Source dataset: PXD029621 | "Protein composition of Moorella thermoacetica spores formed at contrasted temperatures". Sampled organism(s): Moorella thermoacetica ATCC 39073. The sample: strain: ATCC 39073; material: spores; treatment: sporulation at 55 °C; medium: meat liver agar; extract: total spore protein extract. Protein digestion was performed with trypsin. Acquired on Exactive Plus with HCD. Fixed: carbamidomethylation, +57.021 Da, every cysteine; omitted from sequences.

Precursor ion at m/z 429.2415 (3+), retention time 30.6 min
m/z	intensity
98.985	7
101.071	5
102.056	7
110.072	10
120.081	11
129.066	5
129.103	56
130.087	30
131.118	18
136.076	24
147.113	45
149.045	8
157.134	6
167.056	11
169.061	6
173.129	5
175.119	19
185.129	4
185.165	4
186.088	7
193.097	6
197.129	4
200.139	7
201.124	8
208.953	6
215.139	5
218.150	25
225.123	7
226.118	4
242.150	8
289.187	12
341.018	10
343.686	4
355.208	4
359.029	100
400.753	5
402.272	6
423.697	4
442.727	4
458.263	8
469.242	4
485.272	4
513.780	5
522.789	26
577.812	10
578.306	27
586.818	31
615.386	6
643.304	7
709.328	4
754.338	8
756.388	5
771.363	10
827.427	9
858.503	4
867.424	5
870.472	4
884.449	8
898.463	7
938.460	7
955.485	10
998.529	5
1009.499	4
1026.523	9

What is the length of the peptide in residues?
Residues: 11.

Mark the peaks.
147.11 (y(1) +K), 218.15 (y(2) +A), 289.19 (y(3) +A), 402.27 (y(4) +I), 400.75 (y(7)^2+ +RLE), 458.26 (y(8)^2+ +D), 522.79 (y(9)^2+ +E), 586.82 (y(10)^2+ +Q), 242.15 (b(2) +IQ), 884.45 (b(7)), 442.73 (b(7)^2+), 129.10 (y(1)-H2O), 130.09 (y(1)-NH3), 200.14 (y(2)-H2O), 201.12 (y(2)-NH3), 513.78 (y(9)-H2O^2+), 577.81 (y(10)-H2O^2+), 578.31 (y(10)-NH3^2+), 225.12 (b(2)-NH3), 867.42 (b(7)-NH3), 101.07 (imm(Q)), 102.06 (imm(E))

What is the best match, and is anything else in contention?
#1 IQEDRLEIAAK: 0.99

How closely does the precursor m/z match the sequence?
Calculation gives m/z 429.2419, hence an error of -0.8 ppm.

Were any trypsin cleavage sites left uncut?
1 missed: after R5.